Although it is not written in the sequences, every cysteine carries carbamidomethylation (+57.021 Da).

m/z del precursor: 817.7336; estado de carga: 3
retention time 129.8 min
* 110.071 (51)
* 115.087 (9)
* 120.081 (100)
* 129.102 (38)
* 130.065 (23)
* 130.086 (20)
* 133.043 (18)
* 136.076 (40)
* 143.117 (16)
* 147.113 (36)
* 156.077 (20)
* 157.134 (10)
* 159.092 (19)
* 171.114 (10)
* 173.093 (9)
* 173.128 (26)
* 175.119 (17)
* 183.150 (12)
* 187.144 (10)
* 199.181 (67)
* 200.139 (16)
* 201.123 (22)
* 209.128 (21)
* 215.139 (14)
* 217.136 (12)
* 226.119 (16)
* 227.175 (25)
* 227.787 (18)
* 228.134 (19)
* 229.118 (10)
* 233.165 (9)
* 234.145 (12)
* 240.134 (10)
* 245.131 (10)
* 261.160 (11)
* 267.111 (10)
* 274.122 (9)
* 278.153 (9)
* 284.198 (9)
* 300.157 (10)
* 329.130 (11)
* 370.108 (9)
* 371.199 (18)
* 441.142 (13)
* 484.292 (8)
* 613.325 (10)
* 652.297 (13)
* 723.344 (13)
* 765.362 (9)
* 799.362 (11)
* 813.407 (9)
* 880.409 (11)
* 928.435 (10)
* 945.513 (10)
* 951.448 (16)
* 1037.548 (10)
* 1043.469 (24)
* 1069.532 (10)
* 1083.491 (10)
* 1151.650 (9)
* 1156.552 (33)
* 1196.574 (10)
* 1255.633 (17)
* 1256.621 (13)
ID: IIGFDEYMNLVLDDAEEIHSK (confident, 99%)
Mods: none; Formula: C109H167N25O37S; Calculated monoisotopic mass: 2450.1675 Da; Precursor mass error: +4.7 ppm; Matched intensity: 58%; Bonds covered: 13 of 20; From protein: Small nuclear ribonucleoprotein E (Snrpe, P62305); Observed mass: 2450.179 Da
Ions assigned: 110.07 [imm. H], 120.08 [imm. F], 129.10 [y1-H2O], 130.09 [y1-NH3], 136.08 [imm. Y], 143.12 [internal IG-CO], 147.11 [y1], 171.11 [internal IG], 199.18 [a2], 200.14 [internal NL-CO], 201.12 [internal LD-CO], 227.18 [b2], 228.13 [internal NL], 229.12 [internal LD], 234.15 [y2], 284.20 [b3], 371.20 [y3], 484.29 [y4], 613.33 [y5], 813.41 [y7], 880.41 [y15-NH3^2], 928.44 [y8], 1043.47 [y9], 1083.49 [b9], 1156.55 [y10], 1196.57 [b10], 1255.63 [y11]

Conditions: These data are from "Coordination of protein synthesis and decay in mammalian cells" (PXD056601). Organism(s): Mus musculus. Protein cleavage by trypsin. The peptide ions were fragmented by HCD; the mass spectrometer was Orbitrap Exploris 480.